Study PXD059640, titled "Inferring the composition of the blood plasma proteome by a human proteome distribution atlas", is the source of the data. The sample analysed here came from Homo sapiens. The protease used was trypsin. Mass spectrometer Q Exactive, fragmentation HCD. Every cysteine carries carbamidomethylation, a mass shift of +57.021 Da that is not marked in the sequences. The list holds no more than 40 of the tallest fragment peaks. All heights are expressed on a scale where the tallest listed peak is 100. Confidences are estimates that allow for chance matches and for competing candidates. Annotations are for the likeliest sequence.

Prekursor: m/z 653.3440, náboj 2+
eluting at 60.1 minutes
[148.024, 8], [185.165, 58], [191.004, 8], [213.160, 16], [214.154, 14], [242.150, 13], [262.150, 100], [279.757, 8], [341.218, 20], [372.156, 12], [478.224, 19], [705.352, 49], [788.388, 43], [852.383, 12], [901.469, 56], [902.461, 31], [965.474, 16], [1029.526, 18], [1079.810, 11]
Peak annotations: 262.150 is y2 | 478.224 is y4 | 705.352 is y6 | 852.383 is y7 | 965.474 is y8 | 213.160 is b2 | 341.218 is b3 | 788.388 is y7-CH4SO | 901.469 is y8-CH4SO | 1029.526 is y9-CH4SO | 185.165 is a2 | 214.154 is internal-LQ-CO | 242.150 is internal-LQ
First choice: VLQLM[Oxidation]NLTDSR (secure)
PTMs: oxidation on M5; Formula: C54H96N16O19S; Theoretical neutral mass: 1304.6758 Da; Mass error: -1.8 ppm; Explained intensity: 85%; Backbone bonds with an ion: 6 of 10; Observed mass: 1304.673 Da